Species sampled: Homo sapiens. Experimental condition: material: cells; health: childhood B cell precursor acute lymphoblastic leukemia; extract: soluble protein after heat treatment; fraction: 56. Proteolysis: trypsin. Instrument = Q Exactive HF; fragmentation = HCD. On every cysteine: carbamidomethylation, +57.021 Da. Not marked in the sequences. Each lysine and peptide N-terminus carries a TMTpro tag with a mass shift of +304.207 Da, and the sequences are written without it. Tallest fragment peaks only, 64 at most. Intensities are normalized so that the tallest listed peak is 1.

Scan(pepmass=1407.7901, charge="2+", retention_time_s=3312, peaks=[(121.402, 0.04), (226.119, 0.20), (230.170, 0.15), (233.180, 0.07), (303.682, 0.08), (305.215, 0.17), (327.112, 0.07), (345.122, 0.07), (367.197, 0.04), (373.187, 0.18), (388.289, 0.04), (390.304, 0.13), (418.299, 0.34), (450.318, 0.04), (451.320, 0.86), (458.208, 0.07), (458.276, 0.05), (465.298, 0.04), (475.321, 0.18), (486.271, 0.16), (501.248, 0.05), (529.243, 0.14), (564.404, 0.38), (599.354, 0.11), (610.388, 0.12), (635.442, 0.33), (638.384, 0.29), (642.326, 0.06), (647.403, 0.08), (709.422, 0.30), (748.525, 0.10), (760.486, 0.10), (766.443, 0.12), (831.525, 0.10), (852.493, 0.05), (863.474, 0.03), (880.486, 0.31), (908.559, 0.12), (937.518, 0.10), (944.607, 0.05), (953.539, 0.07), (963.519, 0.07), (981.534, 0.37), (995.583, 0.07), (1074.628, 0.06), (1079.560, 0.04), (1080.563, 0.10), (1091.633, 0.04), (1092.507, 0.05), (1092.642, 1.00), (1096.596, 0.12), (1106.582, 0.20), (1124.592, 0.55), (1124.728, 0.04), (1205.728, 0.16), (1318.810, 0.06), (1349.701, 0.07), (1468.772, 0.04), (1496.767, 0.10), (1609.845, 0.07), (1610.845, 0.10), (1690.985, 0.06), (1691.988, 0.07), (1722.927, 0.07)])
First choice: LGYAGNTE[+14.0157]PQFIIPSCIAIK (highly likely)
PTMs: methylation on E8
Chemical formula: C117[13C]14H210N26[15N]4O35S
Share of listed intensity explained: 86%
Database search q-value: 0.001
Observed mass: 2813.566 Da
Order not shown by the fragments: P9-Q10
Peaks accounted for: int PQ 226.119 | intact tag 305.215 | int PSC-H2O 327.112 | int PSC 345.122 | int PQF 373.187 | a1 390.304 | b1 418.299 | y1 451.320 | int IPSC 458.208 | b2 475.321 | int PQFI 486.271 | int PSCIA 529.243 | y2 564.404 | int PQFII 599.354 | a3 610.388 | y3 635.442 | b3 638.384 | int PSCIAI 642.326 | b4 709.422 | y4 748.525 | b5 766.443 | a6 852.493 | b6 880.486 | y5 908.559 | a7 953.539 | b7-H2O 963.519 | b7 981.534 | y6 995.583 | y7-H2O 1074.628 | y7 1092.642 | a8 1096.596 | b8-H2O 1106.582 | b8 1124.592 | y8 1205.728 | y9 1318.810 | b10 1349.701 | a11 1468.772 | b11 1496.767 | b12 1609.845 | b12+i 1610.845 | y12 1690.985 | y12+i 1691.988 | b13 1722.927